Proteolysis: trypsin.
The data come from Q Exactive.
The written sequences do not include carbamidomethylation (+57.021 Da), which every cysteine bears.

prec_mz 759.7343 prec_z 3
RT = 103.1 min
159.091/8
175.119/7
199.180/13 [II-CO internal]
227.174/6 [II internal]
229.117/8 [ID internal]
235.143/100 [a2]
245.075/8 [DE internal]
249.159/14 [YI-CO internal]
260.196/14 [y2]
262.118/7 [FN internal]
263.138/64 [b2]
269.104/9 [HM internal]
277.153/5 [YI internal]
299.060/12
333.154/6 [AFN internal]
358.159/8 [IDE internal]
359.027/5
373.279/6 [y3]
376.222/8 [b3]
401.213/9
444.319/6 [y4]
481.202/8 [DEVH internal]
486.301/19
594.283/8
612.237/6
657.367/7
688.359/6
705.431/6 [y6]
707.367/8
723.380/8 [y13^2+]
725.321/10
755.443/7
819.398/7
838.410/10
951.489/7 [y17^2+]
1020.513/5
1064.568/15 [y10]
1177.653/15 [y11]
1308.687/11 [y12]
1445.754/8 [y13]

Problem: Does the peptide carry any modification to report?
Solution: No, nothing to report.

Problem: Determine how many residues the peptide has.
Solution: 20 amino acid residues.

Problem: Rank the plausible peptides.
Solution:
1. VYIIDEVHMLSNSAFNALLK, high

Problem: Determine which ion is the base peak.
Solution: It is a2 at m/z 235.143: the first 2 residues (VY), charge 1+, minus CO.